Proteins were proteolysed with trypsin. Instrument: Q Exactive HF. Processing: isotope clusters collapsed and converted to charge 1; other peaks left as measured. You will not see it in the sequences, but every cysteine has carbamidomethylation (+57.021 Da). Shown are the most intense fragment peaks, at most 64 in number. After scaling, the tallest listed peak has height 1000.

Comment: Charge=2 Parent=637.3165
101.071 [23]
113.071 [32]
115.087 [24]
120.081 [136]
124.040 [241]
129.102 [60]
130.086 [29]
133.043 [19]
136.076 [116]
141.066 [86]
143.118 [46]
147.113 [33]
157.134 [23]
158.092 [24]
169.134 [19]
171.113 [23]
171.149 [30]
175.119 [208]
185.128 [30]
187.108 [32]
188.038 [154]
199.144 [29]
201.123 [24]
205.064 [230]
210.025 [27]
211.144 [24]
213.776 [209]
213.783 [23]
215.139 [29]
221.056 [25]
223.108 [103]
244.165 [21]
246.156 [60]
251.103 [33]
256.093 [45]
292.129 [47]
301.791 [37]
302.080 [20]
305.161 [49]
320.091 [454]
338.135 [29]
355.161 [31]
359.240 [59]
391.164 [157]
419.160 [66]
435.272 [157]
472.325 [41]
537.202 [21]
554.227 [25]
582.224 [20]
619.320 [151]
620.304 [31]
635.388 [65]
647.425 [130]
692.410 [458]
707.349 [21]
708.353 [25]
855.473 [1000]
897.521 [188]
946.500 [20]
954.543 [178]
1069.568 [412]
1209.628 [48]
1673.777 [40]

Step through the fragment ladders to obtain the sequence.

The precursor appears at m/z 637.3165 with charge 2+; its neutral mass is 1272.618 Da.

The y-ion series, read from the C-terminus, with a start of 19.018 (water plus a proton):
y1 175.119: +156.101 = R
y2 246.156: +71.037 = A
y3 359.240: +113.084 = L/I
y4 472.325: +113.085 = L/I
y5 635.388: +163.063 = Y
y6 692.410: +57.022 = G
y7 855.473: +163.063 = Y
y8 954.543: +99.070 = V
y9 1069.568: +115.025 = D
From the end of the y ladder to the whole peptide (MH+): 204.06 = possibly G + M(+15.99)

b series read N-terminus first; origin at a proton (1.007):
b2 205.064: +204.057 = possibly G + M(+15.99)
b3 320.091: +115.027 = D
b4 419.160: +99.069 = V
b5 582.224: +163.064 = Y

Putting the steps together: [gap 204.057]DVYGYLLAR. This is not a full sequence. Each L may be isoleucine.

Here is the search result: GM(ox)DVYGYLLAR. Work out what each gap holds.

204.057: GM(ox), 204.057 by calculation
The peptide's calculated mass is 1272.617 Da.

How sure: 99%
Annotation:
175.12 y1
246.16 y2
359.24 y3
472.33 y4
635.39 y5
692.41 y6
855.47 y7
954.54 y8
1069.57 y9
205.06 b2
320.09 b3
419.16 b4
582.22 b5
158.09 y1-NH3
141.07 b2-CH4SO
256.09 b3-CH4SO
302.08 b3-H2O
355.16 b4-CH4SO
391.16 a4
554.23 a5
157.13 int. LA-CO
185.13 int. LA
136.08 immonium Y